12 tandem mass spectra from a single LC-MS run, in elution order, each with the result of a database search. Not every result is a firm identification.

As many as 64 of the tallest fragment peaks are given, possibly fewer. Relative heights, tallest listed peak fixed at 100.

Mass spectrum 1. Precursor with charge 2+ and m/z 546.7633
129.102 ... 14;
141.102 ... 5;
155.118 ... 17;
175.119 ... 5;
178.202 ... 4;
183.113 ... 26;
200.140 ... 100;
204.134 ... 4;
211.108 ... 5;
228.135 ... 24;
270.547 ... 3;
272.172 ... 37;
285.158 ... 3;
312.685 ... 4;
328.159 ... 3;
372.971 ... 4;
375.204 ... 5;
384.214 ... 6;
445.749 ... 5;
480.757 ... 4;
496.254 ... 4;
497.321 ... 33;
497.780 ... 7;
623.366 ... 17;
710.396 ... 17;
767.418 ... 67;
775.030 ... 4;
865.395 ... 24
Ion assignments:
y1	175.12
a2	200.14
b2-NH3	211.11
b2	228.14
y2	272.17
b3	285.16
y8-H3PO4^2	384.21
y4	497.32
precursor-H3PO4^2	497.78
y6-H3PO4	623.37
y7-H3PO4	710.40
y8-H3PO4	767.42
y8	865.40
Shortlist:
1) NLGSGS(+79.97)PKPR (secure)
Precursor mass error: -0.4 ppm | Cleavages seen: 5 of 9

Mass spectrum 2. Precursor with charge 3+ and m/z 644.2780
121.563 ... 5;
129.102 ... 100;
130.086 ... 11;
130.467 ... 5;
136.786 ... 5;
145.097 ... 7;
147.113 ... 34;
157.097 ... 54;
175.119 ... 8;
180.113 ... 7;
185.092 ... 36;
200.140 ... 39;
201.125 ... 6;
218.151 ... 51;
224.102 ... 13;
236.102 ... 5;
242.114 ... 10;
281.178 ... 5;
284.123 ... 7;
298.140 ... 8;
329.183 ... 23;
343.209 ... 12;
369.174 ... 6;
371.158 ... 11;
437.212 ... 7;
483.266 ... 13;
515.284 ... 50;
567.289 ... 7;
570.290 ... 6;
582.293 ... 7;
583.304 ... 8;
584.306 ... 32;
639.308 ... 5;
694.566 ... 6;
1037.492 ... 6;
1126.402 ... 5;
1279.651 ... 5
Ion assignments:
y1-H2O	129.10
y1-NH3	130.09
y1	147.11
a2	157.10
b2	185.09
y2-H2O	200.14
y2-NH3	201.13
y2	218.15
b3-H2O	224.10
b3	242.11
int PGE	284.12
int PAE	298.14
y3-H2O	329.18
b4	371.16
y5	515.28
b6	570.29
y6-H3PO4	584.31
b7-H3PO4	639.31
Shortlist:
1) SPGEAKS(+79.97)PSEAKS(+79.97)PAEAK (probable)
2) SPGEAKSPS(+79.97)EAKS(+79.97)PAEAK (outside chance)
The fragments leave the site open.
Precursor mass error: -0.0 ppm | Cleavages seen: 7 of 17

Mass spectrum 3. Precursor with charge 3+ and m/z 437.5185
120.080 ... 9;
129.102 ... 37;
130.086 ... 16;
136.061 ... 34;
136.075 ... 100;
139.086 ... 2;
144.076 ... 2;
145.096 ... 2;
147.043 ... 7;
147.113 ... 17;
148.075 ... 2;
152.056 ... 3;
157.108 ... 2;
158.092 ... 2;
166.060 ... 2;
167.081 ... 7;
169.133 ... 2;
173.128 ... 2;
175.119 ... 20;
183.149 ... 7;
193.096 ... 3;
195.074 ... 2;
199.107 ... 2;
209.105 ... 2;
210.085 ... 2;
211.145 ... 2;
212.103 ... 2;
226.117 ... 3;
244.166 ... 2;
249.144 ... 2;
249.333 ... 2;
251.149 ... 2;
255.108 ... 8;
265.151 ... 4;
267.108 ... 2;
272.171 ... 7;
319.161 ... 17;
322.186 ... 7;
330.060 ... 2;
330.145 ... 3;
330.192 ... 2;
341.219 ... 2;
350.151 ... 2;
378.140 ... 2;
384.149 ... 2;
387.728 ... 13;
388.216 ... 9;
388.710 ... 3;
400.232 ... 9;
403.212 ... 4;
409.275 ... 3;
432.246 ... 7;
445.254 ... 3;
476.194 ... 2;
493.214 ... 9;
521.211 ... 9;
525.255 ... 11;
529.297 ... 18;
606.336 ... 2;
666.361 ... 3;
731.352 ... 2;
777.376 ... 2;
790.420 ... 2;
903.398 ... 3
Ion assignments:
y1-H2O	129.10
y1-NH3	130.09
immonium Y	136.08
y1	147.11
int PI-CO	183.15
a2	193.10
int PI	211.15
y5^2	265.15
int EH	267.11
y3	319.16
y4	432.25
y10-H3PO4^2	525.26
y5	529.30
y6	666.36
Shortlist:
1) YGS(+79.97)QEHPIGDK (secure)
Precursor mass error: -0.2 ppm | Cleavages seen: 5 of 10

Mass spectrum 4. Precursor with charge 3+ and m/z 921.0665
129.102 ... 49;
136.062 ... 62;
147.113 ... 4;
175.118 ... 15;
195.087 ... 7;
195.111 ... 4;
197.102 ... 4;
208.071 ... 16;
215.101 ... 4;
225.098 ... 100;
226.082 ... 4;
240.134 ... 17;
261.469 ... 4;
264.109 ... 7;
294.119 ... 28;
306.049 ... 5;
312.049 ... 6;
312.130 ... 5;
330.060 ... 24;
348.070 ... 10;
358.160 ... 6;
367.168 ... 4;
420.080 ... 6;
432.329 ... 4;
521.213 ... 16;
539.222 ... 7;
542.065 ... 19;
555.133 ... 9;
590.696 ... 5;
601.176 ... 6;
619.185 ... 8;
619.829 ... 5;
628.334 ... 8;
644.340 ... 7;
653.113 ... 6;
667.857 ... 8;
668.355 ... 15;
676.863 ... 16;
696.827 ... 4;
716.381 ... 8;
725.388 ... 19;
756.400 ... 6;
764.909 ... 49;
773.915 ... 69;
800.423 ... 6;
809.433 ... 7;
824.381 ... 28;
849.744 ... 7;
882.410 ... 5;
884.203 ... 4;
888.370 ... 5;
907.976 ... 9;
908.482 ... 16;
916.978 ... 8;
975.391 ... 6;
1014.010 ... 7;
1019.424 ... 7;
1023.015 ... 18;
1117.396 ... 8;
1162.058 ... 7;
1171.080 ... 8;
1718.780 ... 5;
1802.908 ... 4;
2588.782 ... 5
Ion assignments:
y1	175.12
int PP	195.11
a2	197.10
b2	225.10
b3-H2O	294.12
b3	312.13
b6-H3PO4	619.19
y11^2	628.33
y12-H2O^2	667.86
y12-NH3^2	668.36
y12^2	676.86
y13-H2O^2	716.38
y13^2	725.39
y14-H2O^2	764.91
y14^2	773.92
y15-H2O^2	800.42
y15^2	809.43
y17-H2O^2	907.98
y17-H2O^2 isotope	908.48
y17^2	916.98
y19-H2O^2	1014.01
y19^2	1023.02
b11-H3PO4	1117.40
Shortlist:
1) SHSGT(+79.97)S(+79.97)PDNTAPPPPPPRPQPSHSR (outside chance)
2) SHSGTS(+79.97)PDNT(+79.97)APPPPPPRPQPSHSR (outside chance)
3) SHS(+79.97)GTS(+79.97)PDNTAPPPPPPRPQPSHSR (outside chance)
The fragments leave the site open.

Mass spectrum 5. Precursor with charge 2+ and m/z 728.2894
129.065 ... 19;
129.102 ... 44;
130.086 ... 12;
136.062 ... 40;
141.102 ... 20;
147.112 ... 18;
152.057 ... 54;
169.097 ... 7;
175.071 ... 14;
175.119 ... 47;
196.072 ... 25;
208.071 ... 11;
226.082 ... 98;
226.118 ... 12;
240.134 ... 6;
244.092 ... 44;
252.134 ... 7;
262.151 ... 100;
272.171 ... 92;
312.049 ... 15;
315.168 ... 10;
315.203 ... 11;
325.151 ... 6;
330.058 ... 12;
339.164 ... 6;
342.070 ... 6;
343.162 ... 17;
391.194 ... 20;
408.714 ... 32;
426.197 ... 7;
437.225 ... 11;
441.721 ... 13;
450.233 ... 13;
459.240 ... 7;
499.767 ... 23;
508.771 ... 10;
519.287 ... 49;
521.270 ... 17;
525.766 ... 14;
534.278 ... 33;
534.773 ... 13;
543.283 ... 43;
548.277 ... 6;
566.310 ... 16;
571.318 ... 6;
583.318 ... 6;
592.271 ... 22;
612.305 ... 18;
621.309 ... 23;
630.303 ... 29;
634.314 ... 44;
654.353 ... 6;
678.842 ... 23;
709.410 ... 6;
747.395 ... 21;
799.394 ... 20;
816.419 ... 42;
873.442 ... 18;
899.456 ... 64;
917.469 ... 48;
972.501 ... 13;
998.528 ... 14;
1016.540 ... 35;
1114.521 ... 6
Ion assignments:
b2	175.07
y1	175.12
b3-H3PO4	244.09
y2	262.15
b3	342.07
b4-H3PO4	343.16
y3	391.19
y7-H3PO4^2	408.71
y8-H3PO4^2	459.24
y9-H3PO4^2	508.77
y4	519.29
y10-H3PO4^2	592.27
y5	634.31
y6	747.40
y7-H3PO4	816.42
y8-H3PO4	917.47
y9-H3PO4	1016.54
y9	1114.52
Shortlist:
1) SSS(+79.97)VTS(+79.97)IDKESR (secure)
Precursor mass error: -3.4 ppm | Cleavages seen: 8 of 11

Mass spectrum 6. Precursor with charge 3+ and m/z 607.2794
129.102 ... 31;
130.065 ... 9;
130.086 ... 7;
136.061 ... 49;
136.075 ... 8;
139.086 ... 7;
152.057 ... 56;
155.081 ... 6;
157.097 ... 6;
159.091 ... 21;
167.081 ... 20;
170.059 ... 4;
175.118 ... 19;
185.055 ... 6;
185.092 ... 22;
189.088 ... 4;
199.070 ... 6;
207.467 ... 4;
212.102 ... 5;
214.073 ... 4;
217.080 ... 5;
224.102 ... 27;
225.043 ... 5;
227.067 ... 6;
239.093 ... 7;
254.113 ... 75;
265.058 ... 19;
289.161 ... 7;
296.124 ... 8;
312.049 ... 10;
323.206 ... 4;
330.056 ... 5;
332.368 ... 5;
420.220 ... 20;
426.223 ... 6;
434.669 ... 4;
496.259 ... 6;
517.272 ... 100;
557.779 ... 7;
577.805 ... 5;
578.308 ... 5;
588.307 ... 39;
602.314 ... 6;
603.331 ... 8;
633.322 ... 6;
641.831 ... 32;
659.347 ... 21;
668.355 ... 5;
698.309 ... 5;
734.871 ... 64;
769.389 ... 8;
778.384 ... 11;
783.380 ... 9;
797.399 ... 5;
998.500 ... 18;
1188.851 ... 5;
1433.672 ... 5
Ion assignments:
int PS-CO	157.10
immonium W	159.09
b2-H3PO4	167.08
y1	175.12
int PS	185.09
int ST	189.09
int PN	212.10
b3-H3PO4	254.11
b2	265.06
y4	420.22
int QRPN	496.26
y5	517.27
y11^2	577.81
y11^2 isotope	578.31
y6	588.31
y12-NH3^2	633.32
y12^2	641.83
y7	659.35
y13^2	734.87
y8-H2O	769.39
y14^2	778.38
y10	998.50
Shortlist:
1) S(+79.97)PSWQRPNQAAPSTGR (probable)
Precursor mass error: +0.1 ppm | Cleavages seen: 10 of 15

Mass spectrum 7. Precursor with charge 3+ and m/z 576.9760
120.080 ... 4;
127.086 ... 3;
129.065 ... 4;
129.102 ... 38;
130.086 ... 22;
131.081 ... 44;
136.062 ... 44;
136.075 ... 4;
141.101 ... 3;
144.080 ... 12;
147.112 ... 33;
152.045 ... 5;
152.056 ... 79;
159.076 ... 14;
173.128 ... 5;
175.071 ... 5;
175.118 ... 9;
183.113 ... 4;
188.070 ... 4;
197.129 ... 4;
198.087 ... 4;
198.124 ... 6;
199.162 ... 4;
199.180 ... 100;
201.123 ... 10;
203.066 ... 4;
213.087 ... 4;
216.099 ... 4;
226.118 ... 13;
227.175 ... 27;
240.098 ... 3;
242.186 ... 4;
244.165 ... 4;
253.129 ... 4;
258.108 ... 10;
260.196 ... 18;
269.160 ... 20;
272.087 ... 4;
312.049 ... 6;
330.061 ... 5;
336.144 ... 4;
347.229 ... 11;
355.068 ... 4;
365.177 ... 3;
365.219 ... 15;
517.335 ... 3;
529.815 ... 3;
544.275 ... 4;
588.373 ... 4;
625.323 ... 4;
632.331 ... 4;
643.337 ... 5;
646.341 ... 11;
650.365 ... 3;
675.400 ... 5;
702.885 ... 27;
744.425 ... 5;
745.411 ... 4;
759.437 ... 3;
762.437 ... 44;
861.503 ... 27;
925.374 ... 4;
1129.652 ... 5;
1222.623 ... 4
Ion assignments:
int AG	129.07
y1-H2O	129.10
y1-NH3	130.09
int SA-CO	131.08
y1	147.11
int SA	159.08
int LS-CO	173.13
int SS	175.07
int LS-H2O	183.11
int SAG-H2O	198.09
a2	199.18
int LS	201.12
int SAG	216.10
b2	227.18
y2-H2O	242.19
y2	260.20
y3	347.23
y5	517.34
y11-H3PO4^2	529.82
y6	588.37
y7	675.40
y15-H3PO4^2	702.89
y8-H2O	744.43
y8-NH3	745.41
y8	762.44
y9	861.50
y12-H3PO4	1129.65
Shortlist:
1) ILSSTAS(+79.97)KVSSAGLSLK (favoured)
2) ILSS(+79.97)TASKVSSAGLSLK (outside chance)
3) ILS(+79.97)STASKVSSAGLSLK (outside chance)
The fragments leave the site open.

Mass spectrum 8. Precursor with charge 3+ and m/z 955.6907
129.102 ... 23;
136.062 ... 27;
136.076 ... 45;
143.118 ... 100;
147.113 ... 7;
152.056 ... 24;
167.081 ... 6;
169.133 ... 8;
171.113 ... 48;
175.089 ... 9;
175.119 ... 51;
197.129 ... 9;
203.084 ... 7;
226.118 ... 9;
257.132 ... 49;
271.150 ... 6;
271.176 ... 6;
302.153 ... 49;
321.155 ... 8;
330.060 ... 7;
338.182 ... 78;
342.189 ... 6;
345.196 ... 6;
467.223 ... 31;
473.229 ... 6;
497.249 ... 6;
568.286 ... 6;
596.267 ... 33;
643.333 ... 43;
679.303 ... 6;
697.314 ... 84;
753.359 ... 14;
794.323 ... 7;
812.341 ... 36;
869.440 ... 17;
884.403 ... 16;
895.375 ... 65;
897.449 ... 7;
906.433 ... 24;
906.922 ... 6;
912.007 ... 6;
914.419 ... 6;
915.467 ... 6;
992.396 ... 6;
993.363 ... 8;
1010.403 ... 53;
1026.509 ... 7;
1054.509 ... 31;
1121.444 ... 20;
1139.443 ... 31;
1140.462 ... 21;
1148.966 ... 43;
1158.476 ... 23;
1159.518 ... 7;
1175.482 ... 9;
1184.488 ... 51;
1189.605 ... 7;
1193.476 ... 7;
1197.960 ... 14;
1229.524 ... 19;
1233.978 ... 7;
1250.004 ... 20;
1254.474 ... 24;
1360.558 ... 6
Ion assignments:
immonium Y	136.08
a2	143.12
b2	171.11
int MA-CO	175.09
y1	175.12
int MA	203.08
int GGR	271.15
b3	302.15
y2-NH3	321.16
y2	338.18
int AGGR	342.19
y3	467.22
y4	596.27
b7	643.33
y5-H2O	679.30
y5	697.31
y6-H2O	794.32
y6	812.34
y7-H3PO4	895.38
y7	993.36
y8-H3PO4	1010.40
a11	1026.51
b11	1054.51
y9-H3PO4	1139.44
y20-H3PO4^2	1197.96
y10-H3PO4	1254.47
Shortlist:
1) GLMAGGRPEGQYS(+79.97)EDEDT(+79.97)DTEEYR (probable)
2) GLMAGGRPEGQY(+79.97)SEDEDT(+79.97)DTEEYR (outside chance)
The fragments leave the site open.
Precursor mass error: -0.7 ppm | Cleavages seen: 11 of 23

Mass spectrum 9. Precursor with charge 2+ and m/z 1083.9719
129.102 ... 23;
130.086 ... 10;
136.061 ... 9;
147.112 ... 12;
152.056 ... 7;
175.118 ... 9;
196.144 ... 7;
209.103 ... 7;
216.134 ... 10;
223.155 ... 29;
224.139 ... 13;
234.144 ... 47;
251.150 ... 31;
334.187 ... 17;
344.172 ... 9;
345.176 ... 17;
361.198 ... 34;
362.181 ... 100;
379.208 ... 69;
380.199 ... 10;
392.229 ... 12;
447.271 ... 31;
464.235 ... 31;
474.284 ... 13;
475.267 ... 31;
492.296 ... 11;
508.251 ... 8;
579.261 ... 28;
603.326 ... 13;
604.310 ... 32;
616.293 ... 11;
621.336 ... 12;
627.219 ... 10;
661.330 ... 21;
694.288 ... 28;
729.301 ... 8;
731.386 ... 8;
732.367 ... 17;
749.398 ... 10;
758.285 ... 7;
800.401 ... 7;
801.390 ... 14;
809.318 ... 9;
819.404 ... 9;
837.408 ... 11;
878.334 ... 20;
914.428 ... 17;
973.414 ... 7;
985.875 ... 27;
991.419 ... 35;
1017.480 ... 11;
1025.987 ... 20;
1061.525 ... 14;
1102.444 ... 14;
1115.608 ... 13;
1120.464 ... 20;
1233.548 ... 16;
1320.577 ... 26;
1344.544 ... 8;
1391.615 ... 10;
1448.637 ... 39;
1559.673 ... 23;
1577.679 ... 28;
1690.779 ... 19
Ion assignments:
y1-H2O	129.10
y1-NH3	130.09
y1	147.11
y2-H2O	216.13
int LH-CO	223.16
b2-H2O	224.14
y2	234.14
int LH	251.15
y3-H2O	345.18
b3-H2O	361.20
b3-NH3	362.18
b3	379.21
y4	464.24
b4-H2O	474.28
b9^2	475.27
b4	492.30
y5	579.26
b5-H2O	603.33
b5-NH3	604.31
b5	621.34
b6-NH3	661.33
y6	694.29
b7-H2O	731.39
b7-NH3	732.37
b7	749.40
y7	809.32
b8-NH3	819.40
y8-H3PO4	878.33
y17-H3PO4^2	914.43
y9-H3PO4	991.42
b10-NH3	1061.53
y10-H3PO4	1120.46
y11-H3PO4	1233.55
y12-H3PO4	1320.58
y13-H3PO4	1391.62
y14-H3PO4	1448.64
y15-H3PO4	1577.68
y16-H3PO4	1690.78
Shortlist:
1) QLHIEGASLELS(+79.97)DDDTESK (secure)
Precursor mass error: -3.4 ppm | Cleavages seen: 11 of 18

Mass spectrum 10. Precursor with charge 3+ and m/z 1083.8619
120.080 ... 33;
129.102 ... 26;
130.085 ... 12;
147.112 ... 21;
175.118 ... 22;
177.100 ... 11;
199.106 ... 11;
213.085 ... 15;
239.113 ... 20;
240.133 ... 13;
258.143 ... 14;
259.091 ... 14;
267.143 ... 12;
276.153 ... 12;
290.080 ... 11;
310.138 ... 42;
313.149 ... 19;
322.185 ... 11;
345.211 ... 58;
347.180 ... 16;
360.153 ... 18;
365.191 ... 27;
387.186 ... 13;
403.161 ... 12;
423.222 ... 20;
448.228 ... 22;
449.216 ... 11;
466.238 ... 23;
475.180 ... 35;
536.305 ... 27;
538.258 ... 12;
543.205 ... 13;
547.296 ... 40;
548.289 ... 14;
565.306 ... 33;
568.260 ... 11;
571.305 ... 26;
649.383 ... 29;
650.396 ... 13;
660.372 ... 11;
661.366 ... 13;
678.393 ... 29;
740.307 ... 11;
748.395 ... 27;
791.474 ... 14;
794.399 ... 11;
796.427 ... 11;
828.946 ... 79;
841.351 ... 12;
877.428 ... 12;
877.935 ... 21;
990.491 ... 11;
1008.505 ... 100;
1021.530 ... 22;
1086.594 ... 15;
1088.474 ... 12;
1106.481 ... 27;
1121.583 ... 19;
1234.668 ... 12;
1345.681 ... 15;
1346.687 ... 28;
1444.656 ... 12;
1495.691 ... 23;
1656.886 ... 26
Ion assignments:
immonium F	120.08
y1-H2O	129.10
y1-NH3	130.09
y1	147.11
int PT	199.11
int DP	213.09
int HT	239.11
int DPP	310.14
y3	345.21
b3-H2O	347.18
int DPF	360.15
b3	365.19
int PPDL	423.22
b4-H2O	448.23
b4-NH3	449.22
b4	466.24
int DDPF	475.18
int PPDLL	536.31
b5-H2O	547.30
b5	565.31
y5	571.31
a6	650.40
b6-H2O	660.37
b6-NH3	661.37
b6	678.39
b7	791.47
y7-H3PO4	796.43
y15-H3PO4^2	828.95
y15^2	877.94
y9-H3PO4	1008.51
b9	1021.53
y9-H2O	1088.47
y9	1106.48
y10-H3PO4	1121.58
y11-H3PO4	1234.67
b25-NH3^2	1444.66
b13	1495.69
y15-H3PO4	1656.89
Shortlist:
1) INHTVILDDPFDDPPDLLIPDRS(+79.97)PEPTK (secure)
Precursor mass error: -0.1 ppm | Cleavages seen: 11 of 27

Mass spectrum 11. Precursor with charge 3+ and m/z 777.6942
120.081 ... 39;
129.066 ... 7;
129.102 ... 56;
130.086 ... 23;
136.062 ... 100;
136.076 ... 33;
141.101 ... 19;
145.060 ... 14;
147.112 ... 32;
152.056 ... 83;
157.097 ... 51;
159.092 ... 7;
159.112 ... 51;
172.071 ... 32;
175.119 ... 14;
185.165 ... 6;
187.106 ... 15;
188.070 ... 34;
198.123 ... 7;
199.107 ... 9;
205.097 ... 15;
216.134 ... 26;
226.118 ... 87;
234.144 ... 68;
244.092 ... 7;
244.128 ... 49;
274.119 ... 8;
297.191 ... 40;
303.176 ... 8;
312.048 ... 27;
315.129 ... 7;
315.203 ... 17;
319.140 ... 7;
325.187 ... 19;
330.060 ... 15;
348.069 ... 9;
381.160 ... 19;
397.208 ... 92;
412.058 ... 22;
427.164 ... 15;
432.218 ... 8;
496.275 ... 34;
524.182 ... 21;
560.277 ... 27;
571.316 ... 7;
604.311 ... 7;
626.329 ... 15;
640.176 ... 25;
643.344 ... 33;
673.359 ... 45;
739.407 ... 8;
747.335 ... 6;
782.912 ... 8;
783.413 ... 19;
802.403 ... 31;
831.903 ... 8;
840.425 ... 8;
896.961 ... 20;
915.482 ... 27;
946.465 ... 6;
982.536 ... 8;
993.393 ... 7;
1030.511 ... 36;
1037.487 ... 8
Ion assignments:
immonium F	120.08
a2	129.10
y1-NH3	130.09
immonium Y	136.08
int GS	145.06
y1	147.11
b2	157.10
int SV-CO	159.11
int SV	187.11
y3^2	199.11
a3	216.13
b3-H2O	226.12
y2	234.14
b3	244.13
b4-H2O	325.19
y3	397.21
y4	496.28
y5	643.34
y6-NH3	739.41
y14-H3PO4^2	831.90
b10-H3PO4	982.54
Shortlist:
1) VGSVLDSRVS(+79.97)VDS(+79.97)NLFVYSK (uncertain)
2) VGSVLDS(+79.97)RVSVDS(+79.97)NLFVYSK (outside chance)
3) VGSVLDS(+79.97)RVS(+79.97)VDSNLFVYSK (outside chance)
The fragments leave the site open.

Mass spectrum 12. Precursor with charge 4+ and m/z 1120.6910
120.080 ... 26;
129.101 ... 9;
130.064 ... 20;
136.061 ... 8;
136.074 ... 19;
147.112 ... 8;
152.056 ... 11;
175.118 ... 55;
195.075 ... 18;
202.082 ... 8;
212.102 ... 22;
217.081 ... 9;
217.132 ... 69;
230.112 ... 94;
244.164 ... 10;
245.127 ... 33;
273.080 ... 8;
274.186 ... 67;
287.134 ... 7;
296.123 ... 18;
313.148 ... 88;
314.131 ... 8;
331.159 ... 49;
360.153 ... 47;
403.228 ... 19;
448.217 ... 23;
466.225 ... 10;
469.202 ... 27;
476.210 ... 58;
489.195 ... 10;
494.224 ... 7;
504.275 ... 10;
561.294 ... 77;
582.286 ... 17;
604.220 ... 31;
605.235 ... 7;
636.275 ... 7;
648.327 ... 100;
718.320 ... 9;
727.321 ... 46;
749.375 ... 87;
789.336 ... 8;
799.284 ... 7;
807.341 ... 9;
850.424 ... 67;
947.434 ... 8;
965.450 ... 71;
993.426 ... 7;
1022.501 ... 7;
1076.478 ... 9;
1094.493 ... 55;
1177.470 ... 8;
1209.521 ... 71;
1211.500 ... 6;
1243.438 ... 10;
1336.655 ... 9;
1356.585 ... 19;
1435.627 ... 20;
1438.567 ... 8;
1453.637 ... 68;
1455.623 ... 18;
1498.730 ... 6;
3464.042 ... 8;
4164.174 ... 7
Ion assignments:
immonium F	120.08
immonium Y	136.07
y1	175.12
int SN	202.08
b2-H2O	212.10
int TD	217.08
int PF-CO	217.13
b2	230.11
int PF	245.13
y2	274.19
b3-H2O	313.15
b3-NH3	314.13
b3	331.16
int PFD	360.15
y3	403.23
a4	466.23
b4-H2O	476.21
int PFDE	489.20
b4	494.22
y4	504.28
y5	561.29
int PFDED	604.22
y6	648.33
y13-H2O^2	718.32
y13^2	727.32
y7	749.38
b7-H2O	789.34
b7	807.34
y8	850.42
y9-H2O	947.43
y9	965.45
b8	993.43
y10-H2O	1076.48
y10	1094.49
b10-H2O	1177.47
y11	1209.52
y12	1356.59
y13-H2O	1435.63
y13	1453.64
Shortlist:
1) TQTYPTDWSDDES(+79.97)NNPFSSTDANGDSNPFDEDTTSGTEVR (outside chance)
2) TQTYPTDWS(+79.97)DDESNNPFSSTDANGDSNPFDEDTTSGTEVR (outside chance)
3) TQTYPTDWSDDESNNPFS(+79.97)STDANGDSNPFDEDTTSGTEVR (outside chance)
4) TQTYPTDWSDDESNNPFSS(+79.97)TDANGDSNPFDEDTTSGTEVR (outside chance)
The fragments leave the site open.

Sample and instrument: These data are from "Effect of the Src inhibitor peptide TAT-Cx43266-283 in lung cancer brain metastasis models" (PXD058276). Taxonomy: Mus musculus. The study tests whether the Src inhibitor peptide TAT-Cx43266-283 acts against lung cancer brain metastasis, using cancer stem cells from the murine LLC lung cancer line in vitro and as intracranial implants in immunocompetent mice. Phosphoproteomics of cells or brain tumour tissue was used to find signalling pathways changed by the peptide. Sample conditions: extract: phosphopeptides (titanium dioxide enrichment). The digest was prepared with trypsin. Note that the instrument was Q Exactive.